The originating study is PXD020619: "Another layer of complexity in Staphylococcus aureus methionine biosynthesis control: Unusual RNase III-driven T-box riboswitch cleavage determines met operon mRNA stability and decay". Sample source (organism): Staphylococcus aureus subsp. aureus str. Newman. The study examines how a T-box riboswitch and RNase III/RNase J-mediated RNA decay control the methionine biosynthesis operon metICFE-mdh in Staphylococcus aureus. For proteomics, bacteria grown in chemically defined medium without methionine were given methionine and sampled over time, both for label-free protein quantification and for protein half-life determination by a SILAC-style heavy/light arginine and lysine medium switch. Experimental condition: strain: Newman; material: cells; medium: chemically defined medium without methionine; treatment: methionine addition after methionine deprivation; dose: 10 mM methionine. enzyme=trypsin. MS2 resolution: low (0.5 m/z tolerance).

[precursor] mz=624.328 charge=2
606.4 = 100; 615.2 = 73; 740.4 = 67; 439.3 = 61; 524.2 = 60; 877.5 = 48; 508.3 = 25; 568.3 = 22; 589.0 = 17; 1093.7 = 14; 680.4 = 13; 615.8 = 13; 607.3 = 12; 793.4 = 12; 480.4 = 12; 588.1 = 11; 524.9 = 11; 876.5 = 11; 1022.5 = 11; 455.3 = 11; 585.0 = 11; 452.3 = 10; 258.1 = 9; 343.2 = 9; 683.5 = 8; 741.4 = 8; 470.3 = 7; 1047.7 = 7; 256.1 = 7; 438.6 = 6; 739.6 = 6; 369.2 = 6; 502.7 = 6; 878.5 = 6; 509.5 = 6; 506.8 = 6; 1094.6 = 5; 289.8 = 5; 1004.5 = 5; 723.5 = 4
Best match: AEGLHGDITQAK[Label:13C(6)15N(2)]
Conf.: 0.99
Mods: a heavy SILAC label on K12
Formula: C46[13C]6H86N14[15N]2O19
Monoisotopic mass: 1246.6397 Da
Intensity explained: 70%
Bond coverage: 10 of 11
Protein match: DEAD-box ATP-dependent RNA helicase CshA (cshA, Q99SH6)
Residues whose order the peaks leave open: T9-Q10
Labelled peaks: 455.3 [y4], 568.3 [y5 +I], 683.5 [y6 +D], 740.4 [y7 +G], 877.5 [y8 +H], 439.3 [y8^2+], 1047.7 [y10 +GL], 524.2 [y10^2+], 589.0 [y11^2+ +E], 258.1 [b3 +AEG], 508.3 [b5 +LH], 680.4 [b7 +GD], 793.4 [b8 +I], 1022.5 [b10 +TQ], 1093.7 [b11 +A], 723.5 [y7-17], 876.5 [b9-18], 1004.5 [b10-18], 343.2 [a4], 480.4 [a5], 615.2 [parent-18^2+], 741.4 [y7 M+1], 878.5 [y8 M+1], 1094.6 [b11 M+1]